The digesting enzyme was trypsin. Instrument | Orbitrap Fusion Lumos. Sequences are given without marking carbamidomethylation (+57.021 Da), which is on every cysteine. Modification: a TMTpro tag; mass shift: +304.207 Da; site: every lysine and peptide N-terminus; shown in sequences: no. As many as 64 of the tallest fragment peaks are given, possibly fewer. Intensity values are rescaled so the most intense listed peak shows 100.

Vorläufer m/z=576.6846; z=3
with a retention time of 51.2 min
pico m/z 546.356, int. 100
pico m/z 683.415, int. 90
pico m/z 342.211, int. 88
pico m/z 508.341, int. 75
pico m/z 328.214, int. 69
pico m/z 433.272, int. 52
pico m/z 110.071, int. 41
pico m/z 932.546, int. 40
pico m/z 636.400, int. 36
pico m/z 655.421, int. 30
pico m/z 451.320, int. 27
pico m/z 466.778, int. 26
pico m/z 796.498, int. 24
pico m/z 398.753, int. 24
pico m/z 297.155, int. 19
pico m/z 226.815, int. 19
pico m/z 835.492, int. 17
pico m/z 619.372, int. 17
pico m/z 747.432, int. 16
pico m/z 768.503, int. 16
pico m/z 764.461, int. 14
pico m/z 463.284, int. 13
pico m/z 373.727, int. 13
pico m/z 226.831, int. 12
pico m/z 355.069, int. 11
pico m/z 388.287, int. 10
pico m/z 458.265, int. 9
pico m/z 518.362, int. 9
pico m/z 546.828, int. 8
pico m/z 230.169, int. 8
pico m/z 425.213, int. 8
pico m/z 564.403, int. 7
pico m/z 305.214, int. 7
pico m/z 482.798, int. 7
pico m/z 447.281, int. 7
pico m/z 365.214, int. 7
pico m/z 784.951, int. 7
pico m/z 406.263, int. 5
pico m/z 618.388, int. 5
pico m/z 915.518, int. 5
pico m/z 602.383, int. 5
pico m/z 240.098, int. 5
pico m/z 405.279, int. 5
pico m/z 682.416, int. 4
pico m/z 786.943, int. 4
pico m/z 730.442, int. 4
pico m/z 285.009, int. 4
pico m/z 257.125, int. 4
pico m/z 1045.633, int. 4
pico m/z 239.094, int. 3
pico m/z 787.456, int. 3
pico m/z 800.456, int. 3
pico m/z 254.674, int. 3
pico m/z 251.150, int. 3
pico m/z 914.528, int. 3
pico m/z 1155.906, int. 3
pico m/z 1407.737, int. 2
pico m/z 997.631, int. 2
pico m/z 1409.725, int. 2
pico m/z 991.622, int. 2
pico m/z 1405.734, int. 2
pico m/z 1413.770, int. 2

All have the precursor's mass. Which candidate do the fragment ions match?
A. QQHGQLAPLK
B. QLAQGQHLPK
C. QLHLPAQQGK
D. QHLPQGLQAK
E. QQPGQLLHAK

C, namely QLHLPAQQGK. The b and y ion matches total 3 for A, 3 for B, 18 for C, 5 for D and 2 for E.

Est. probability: 99%
Fragment ions:
imm H	110.071
internal-LH	251.150
y2++	254.674
internal-QQ	257.125
internal-PAQ	297.155
cleaved tag	305.214
b3++	342.211
b4++	398.753
a1	405.279
internal-PAQQ	425.213
b1	433.272
b5++	447.281
y1	451.320
y6-NH3++	458.265
y6++	466.778
b6++	482.798
y2	508.341
a2	518.362
b2	546.356
b7++	546.828
y3-H2O	618.388
y3-NH3	619.372
y3	636.400
a3	655.421
b3	683.415
y4-NH3	747.432
y4	764.461
a4	768.503
b4	796.498
y5	835.492
y6-NH3	915.518
y6	932.546
y7	1045.633